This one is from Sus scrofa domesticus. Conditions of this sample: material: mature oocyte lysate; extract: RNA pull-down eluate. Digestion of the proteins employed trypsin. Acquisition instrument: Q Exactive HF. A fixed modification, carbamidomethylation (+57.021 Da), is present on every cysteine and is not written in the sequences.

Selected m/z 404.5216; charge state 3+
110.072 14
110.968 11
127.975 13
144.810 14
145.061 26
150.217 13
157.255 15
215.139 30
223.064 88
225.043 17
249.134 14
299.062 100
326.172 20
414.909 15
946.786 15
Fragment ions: b2 = 145.061 | y6²⁺ = 326.172 | H immonium = 110.072 | y4²⁺ = 249.134
Candidates: {"GSGSGQSPGHGQR": "60%", "none of these": "40%"}